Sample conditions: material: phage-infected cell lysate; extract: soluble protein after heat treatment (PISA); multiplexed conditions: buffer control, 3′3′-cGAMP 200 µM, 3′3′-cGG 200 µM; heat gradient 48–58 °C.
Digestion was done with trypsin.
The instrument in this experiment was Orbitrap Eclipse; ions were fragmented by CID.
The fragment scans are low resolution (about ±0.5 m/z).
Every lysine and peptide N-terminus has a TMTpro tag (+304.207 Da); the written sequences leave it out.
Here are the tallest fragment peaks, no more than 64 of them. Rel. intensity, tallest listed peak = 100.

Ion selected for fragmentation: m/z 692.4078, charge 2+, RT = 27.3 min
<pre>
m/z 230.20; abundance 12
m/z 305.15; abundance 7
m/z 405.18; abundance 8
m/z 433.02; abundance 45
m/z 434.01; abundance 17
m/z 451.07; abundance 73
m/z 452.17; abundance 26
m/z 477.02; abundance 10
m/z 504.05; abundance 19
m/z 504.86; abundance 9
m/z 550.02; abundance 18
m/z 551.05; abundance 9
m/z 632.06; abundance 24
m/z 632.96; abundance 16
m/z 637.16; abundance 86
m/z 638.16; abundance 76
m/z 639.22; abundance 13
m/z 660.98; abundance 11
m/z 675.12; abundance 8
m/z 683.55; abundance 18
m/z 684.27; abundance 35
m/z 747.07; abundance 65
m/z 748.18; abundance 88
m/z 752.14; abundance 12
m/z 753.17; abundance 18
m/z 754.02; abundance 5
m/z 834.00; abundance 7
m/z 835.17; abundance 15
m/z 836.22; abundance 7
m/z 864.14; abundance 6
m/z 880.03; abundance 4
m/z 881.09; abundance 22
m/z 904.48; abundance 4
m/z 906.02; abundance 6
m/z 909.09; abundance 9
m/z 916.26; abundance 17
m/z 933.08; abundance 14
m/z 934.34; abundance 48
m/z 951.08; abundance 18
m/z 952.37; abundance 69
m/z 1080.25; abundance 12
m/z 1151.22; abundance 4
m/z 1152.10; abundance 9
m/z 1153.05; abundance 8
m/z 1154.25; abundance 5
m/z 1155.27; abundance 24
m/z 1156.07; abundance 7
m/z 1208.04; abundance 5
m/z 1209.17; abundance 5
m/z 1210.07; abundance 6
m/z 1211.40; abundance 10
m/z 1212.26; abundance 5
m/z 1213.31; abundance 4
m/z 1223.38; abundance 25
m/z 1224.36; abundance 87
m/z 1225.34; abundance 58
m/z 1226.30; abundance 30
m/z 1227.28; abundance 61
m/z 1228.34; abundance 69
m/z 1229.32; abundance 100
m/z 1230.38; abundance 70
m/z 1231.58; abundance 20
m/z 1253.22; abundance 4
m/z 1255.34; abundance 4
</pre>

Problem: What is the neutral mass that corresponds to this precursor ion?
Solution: 1382.801 Da; that is (m/z − 1.00728) times 2.

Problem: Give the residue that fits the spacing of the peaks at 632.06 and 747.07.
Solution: The two peaks differ by 115.01; this matches aspartate (D), residue mass 115.03.

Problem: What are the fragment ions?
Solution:
mz,ion
451.07,y1+
550.02,y2+
637.16,y3+
752.14,y4+
433.02,b1+
504.05,b2+
632.06,b3+
747.07,b4+
916.26,b6-NH3+
405.18,a1+
452.17,y1+ isotope

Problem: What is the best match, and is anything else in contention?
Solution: QAQDSVK
ID confidence: 0.99
Close rivals: none